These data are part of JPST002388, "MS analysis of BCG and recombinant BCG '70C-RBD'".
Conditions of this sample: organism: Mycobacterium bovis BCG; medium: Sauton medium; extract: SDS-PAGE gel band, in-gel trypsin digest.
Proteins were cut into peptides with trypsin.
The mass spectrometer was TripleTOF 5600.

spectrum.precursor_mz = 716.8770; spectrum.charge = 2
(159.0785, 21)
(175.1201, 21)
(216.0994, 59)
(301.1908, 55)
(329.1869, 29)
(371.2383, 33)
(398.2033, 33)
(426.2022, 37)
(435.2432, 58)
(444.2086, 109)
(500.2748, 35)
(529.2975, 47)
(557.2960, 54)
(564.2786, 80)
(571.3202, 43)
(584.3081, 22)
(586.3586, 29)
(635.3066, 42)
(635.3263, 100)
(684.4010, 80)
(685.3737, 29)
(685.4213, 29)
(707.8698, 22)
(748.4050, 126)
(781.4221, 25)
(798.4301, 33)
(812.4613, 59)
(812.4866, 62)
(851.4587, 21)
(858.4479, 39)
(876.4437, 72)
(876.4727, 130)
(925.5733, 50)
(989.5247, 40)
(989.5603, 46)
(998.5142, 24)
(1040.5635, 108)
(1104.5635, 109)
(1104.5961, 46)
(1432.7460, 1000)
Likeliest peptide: TGGLDIQLAELM(+15.99)R - 99%
Molecular formula: C60H105N17O21S
Share of listed intensity explained: 81%
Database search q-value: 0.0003
Neutral mass: 1431.739 Da
Fragment annotation:
(159.0785, 21) <b2>
(175.1201, 21) <y1>
(216.0994, 59) <b3>
(301.1908, 55) <a4>
(329.1869, 29) <b4>
(371.2383, 33) <y3-CH4SO>
(398.2033, 33) <?>
(426.2022, 37) <b5-H2O>
(435.2432, 58) <y3>
(444.2086, 109) <b5>
(500.2748, 35) <?>
(529.2975, 47) <a6>
(557.2960, 54) <b6>
(564.2786, 80) <y4>
(571.3202, 43) <y5-CH4SO>
(584.3081, 22) <?>
(586.3586, 29) <?>
(635.3066, 42) <?>
(635.3263, 100) <y5>
(684.4010, 80) <y6-CH4SO>
(685.3737, 29) <b7>
(685.4213, 29) <?>
(707.8698, 22) <prec-H2O++>
(748.4050, 126) <y6>
(781.4221, 25) <b8-NH3>
(798.4301, 33) <b8>
(812.4613, 59) <y7-CH4SO>
(812.4866, 62) <?>
(851.4587, 21) <b9-H2O>
(858.4479, 39) <y7-H2O>
(876.4437, 72) <?>
(876.4727, 130) <y7>
(925.5733, 50) <?>
(989.5247, 40) <?>
(989.5603, 46) <y8>
(998.5142, 24) <b10>
(1040.5635, 108) <?>
(1104.5635, 109) <y9>
(1104.5961, 46) <?>
(1432.7460, 1000) <prec>